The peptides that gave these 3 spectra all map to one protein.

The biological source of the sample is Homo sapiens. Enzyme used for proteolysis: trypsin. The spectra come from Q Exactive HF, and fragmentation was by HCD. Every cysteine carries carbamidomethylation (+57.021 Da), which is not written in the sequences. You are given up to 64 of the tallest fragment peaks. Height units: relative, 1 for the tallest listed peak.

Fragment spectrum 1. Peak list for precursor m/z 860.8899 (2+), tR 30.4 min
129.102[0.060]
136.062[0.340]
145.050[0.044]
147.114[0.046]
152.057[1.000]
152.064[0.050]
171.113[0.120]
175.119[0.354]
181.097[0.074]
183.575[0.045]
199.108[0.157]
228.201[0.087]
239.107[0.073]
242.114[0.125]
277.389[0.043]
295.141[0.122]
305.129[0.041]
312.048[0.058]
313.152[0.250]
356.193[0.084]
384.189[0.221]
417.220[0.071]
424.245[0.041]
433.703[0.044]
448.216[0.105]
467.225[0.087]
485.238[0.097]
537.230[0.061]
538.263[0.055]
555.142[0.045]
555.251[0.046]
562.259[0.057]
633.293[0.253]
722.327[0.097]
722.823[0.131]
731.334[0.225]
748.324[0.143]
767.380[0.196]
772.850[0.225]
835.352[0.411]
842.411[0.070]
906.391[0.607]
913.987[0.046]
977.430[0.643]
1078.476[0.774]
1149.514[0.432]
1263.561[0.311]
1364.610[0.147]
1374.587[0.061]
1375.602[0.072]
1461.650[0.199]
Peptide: ASTPTNATAASDANTGDR
Confidence: firm
Annotated peaks:
- int. TP-28, 171.113
- y1, 175.119
- int. TP-18, 181.097
- int. TP, 199.108
- b3-18, 242.114
- int. PTN-18, 295.141
- int. PTN, 313.152
- int. PTNA, 384.189
- y4, 448.216
- int. PTNAT, 485.238
- y5, 562.259
- y6, 633.293
- y15-18^2, 722.327
- y15-17^2, 722.823
- y15^2, 731.334
- y7, 748.324
- y16-18^2, 772.850
- y8, 835.352
- y9, 906.391
- y10, 977.430
- y11, 1078.476
- y12, 1149.514
- y13, 1263.561
- y14, 1364.610
- y15, 1461.650

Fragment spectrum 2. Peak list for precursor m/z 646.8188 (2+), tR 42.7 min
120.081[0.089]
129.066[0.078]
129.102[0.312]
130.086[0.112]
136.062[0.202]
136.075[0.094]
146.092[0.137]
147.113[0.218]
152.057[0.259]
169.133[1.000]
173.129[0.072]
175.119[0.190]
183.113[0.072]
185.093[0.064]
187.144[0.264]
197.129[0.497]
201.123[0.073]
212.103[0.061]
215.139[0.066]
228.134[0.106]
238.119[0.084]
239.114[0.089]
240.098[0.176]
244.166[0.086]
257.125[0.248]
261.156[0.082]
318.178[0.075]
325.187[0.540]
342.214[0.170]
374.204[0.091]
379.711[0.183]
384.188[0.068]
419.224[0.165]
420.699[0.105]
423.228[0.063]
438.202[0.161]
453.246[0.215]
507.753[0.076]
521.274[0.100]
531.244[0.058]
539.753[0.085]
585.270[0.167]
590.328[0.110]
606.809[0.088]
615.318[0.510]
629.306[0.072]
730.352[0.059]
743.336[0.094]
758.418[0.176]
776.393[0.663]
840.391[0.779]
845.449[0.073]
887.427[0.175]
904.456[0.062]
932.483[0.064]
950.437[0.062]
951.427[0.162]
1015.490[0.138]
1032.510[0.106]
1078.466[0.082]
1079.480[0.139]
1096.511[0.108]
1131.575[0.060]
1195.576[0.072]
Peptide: PVQQPSAFGSM(+15.99)K
Confidence: firm
Annotated peaks:
- imm. F, 120.081
- y1-18, 129.102
- y1-17, 130.086
- y1, 147.113
- a2, 169.133
- int. PS, 185.093
- b2, 197.129
- int. VQ, 228.134
- int. QQ, 257.125
- b3, 325.187
- y4-64, 374.204
- int. QPSA, 384.188
- y8^2, 420.699
- y4, 438.202
- b4, 453.246
- y5-64, 521.274
- y10-18^2, 539.753
- y5, 585.270
- y7, 743.336
- y8-64, 776.393
- y8, 840.391
- y9-64, 904.456
- y9-18, 950.437
- y9-17, 951.427
- y10-64, 1032.510
- y10-17, 1079.480
- y10, 1096.511
- y11-64, 1131.575
- y11, 1195.576

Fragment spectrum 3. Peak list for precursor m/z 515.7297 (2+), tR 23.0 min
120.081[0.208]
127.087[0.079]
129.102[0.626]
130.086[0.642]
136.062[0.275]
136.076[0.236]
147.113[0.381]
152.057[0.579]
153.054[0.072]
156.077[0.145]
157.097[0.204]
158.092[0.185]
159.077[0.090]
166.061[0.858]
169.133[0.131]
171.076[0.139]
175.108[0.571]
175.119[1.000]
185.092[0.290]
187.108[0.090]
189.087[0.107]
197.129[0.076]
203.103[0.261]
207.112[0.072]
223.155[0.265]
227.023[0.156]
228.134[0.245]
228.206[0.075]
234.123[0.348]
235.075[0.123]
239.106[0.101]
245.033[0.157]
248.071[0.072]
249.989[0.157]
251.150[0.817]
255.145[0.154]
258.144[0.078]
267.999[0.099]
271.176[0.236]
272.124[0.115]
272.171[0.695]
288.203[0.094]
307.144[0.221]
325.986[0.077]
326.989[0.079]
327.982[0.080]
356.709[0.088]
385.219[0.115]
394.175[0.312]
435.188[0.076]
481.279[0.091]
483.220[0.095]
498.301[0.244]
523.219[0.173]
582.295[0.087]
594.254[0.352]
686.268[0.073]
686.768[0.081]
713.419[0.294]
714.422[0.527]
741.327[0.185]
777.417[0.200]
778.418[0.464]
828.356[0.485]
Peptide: TTSFAESCK
Confidence: firm
Annotated peaks:
- imm. F, 120.081
- y1-18, 129.102
- y1-17, 130.086
- y1, 147.113
- a2, 175.108
- b2-18, 185.092
- b2, 203.103
- b3-18, 272.124
- y2, 307.144
- y3, 394.175
- int. SFAE, 435.188
- y4, 523.219
- y5, 594.254
- y6, 741.327
- y7, 828.356

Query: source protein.
Glycogen synthase kinase-3 beta (GSK3B, P49841).

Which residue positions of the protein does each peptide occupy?
TTSFAESCK (7-15), PVQQPSAFGSMK (16-27), ASTPTNATAASDANTGDR (388-405).

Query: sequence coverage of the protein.
9%, that is 39 of 420 residues.